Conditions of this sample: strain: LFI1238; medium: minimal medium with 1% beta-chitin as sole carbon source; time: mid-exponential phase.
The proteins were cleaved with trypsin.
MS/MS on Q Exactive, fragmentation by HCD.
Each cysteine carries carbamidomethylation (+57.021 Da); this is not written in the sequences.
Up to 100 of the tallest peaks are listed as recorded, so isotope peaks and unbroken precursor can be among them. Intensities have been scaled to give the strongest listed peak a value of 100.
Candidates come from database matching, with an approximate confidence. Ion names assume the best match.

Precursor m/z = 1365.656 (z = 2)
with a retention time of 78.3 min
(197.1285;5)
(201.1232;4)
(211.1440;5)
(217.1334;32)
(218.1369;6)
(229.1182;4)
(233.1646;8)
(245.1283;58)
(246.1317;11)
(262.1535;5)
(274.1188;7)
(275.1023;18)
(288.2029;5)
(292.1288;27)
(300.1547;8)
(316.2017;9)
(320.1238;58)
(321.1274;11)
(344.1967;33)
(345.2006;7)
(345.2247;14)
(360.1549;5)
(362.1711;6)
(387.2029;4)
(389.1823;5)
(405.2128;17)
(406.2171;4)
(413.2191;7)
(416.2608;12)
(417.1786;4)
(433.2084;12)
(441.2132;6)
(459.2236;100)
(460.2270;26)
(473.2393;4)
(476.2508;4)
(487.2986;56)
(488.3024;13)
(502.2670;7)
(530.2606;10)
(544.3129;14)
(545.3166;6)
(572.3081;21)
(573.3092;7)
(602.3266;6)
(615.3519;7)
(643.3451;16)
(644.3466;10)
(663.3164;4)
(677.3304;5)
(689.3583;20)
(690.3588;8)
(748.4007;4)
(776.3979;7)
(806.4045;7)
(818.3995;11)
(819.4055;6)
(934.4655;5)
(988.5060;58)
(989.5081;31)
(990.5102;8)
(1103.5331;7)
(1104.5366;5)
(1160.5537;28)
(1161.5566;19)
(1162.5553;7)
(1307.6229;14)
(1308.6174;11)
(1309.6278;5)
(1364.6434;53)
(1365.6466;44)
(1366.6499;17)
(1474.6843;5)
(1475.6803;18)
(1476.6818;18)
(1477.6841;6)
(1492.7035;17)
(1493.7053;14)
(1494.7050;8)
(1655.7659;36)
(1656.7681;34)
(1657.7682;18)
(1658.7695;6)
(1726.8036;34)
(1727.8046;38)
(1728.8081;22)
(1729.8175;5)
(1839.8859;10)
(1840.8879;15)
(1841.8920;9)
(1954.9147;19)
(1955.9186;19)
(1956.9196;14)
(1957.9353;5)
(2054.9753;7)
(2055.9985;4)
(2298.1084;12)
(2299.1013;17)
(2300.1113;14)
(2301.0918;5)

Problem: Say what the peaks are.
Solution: 201.1232: int DI-CO, 211.1440: int IP, 217.1334: int PF-CO, 218.1369: int PF-CO isotope, 229.1182: int DI, 245.1283: int PF, 246.1317: int PF isotope, 288.2029: y2+, 292.1288: a3+, 300.1547: int DIA, 320.1238: b3+, 321.1274: b3+ isotope, 344.1967: int PFV, 345.2006: int PFV isotope, 345.2247: y3+, 362.1711: int FVD, 405.2128: a4+, 406.2171: a4+ isotope, 416.2608: y4+, 433.2084: b4+, 459.2236: int PFVD, 460.2270: int PFVD isotope, 476.2508: int IAYQ, 487.2986: y5+, 488.3024: y5+ isotope, 502.2670: a5+, 530.2606: b5+, 572.3081: int PFVDI, 573.3092: int PFVDI isotope, 602.3266: y6+, 643.3451: int PFVDIA, 644.3466: int PFVDIA isotope, 677.3304: b6+, 689.3583: y7+, 690.3588: y7+ isotope, 748.4007: a7+, 776.3979: b7+, 818.3995: y8+, 819.4055: y8+ isotope, 988.5060: y10+, 989.5081: y10+ isotope, 990.5102: y10+ 2nd isotope, 1103.5331: y11+, 1104.5366: y11+ isotope, 1160.5537: y12+, 1161.5566: y12+ isotope, 1162.5553: y12+ 2nd isotope, 1307.6229: y13+, 1308.6174: y13+ isotope, 1309.6278: y13+ 2nd isotope, 1474.6843: y15-H2O+, 1475.6803: y15-NH3+, 1476.6818: y15-NH3+ isotope, 1477.6841: y15-NH3+ 2nd isotope, 1492.7035: y15+, 1493.7053: y15+ isotope, 1494.7050: y15+ 2nd isotope, 1655.7659: y16+, 1656.7681: y16+ isotope, 1657.7682: y16+ 2nd isotope, 1658.7695: y16+ 3rd isotope, 1726.8036: y17+, 1727.8046: y17+ isotope, 1728.8081: y17+ 2nd isotope, 1729.8175: y17+ 3rd isotope, 1839.8859: y18+, 1840.8879: y18+ isotope, 1841.8920: y18+ 2nd isotope, 1954.9147: y19+, 1955.9186: y19+ isotope, 1956.9196: y19+ 2nd isotope, 1957.9353: y19+ 3rd isotope, 2298.1084: y22+, 2299.1013: y22+ isotope, 2300.1113: y22+ 2nd isotope

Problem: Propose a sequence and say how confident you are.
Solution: N[Deamidated]GFIPFVDIAYQGFGDGLESDAAGLR
How sure: 0.95

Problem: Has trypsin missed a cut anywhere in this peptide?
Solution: The peptide contains none.

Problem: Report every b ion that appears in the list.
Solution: b3, b4, b5, b6 and b7.

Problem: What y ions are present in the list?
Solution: y2, y3, y4, y5, y6, y7, y8, y10, y11, y12, y13, y15, y16, y17, y18, y19 and y22.

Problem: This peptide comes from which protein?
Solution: Amino acid biosynthesis aminotransferase (VSAL_II0789, B6ES58), residues 201 to 226.